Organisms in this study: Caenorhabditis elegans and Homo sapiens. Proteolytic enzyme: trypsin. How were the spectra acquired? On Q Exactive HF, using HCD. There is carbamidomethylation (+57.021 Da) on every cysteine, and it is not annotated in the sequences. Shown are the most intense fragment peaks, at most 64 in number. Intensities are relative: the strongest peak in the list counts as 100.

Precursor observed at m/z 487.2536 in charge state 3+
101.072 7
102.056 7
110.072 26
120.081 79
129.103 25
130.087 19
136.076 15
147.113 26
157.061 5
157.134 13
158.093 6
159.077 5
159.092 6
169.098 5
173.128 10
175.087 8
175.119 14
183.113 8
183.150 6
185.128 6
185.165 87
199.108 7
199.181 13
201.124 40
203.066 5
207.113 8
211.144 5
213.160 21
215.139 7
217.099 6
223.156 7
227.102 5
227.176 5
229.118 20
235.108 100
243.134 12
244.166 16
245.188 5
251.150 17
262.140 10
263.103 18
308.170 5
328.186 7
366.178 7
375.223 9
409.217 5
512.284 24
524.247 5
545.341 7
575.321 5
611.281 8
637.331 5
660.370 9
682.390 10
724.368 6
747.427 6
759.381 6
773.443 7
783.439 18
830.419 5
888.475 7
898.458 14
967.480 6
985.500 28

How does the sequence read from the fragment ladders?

The precursor has m/z 487.2536 and charge 3+, which gives a neutral mass of 1458.739 Da.

In the y series, reading runs from the C-terminus and begins at water plus a proton (19.018):
y1 147.113: +128.095 = K
y2 262.140: +115.027 = D
y3 375.223: +113.083 = L/I
y4 512.284: +137.061 = H
y6 682.390: +170.106 = a gap that may be A + V, or G + L/I (this step gives no order)
y7 783.439: +101.049 = T
y8 898.458: +115.019 = D
y9 985.500: +87.042 = S
From the end of the y ladder to the whole peptide (MH+): 474.25 = a gap that this step does not resolve

b ions: N-terminus first, starting mass one proton (1.007):
b2 213.160: +212.153 = a gap that may be L/I + V (this step gives no order)
b3 328.186: +115.026 = D

Joining the ladders at b 328.186 and y 985.500: 147.07 = F

These singly charged ions give only part of the sequence: (212.153 Da)DFSDT(170.106 Da)HLDK. L is written for L/I.

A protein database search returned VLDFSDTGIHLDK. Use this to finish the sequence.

The gap of 212.153 is VL, calculated 212.152.
The gap of 170.106 is GI, calculated 170.106.
Calculated mass 1458.735 Da; observed 1458.739 Da.

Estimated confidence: very high, 99%
Fragment matches: 110.072 = imm H | 120.081 = imm F | 129.103 = y1-H2O | 130.087 = y1-NH3 | 147.113 = y1 | 159.077 = TG internal | 185.165 = a2 | 201.124 = LD-CO internal | 203.066 = SD internal | 207.113 = FS-CO internal | 213.160 = b2 | 217.099 = FS-H2O internal | 223.156 = IH-CO internal | 229.118 = LD internal | 235.108 = FS internal | 251.150 = IH internal | 262.140 = y2 | 263.103 = DF internal | 308.170 = GIH internal | 328.186 = b3 | 366.178 = HLD internal | 375.223 = y3 | 409.217 = TGIH internal | 512.284 = y4 | 682.390 = y6 | 783.439 = y7 | 898.458 = y8 | 967.480 = y9-H2O | 985.500 = y9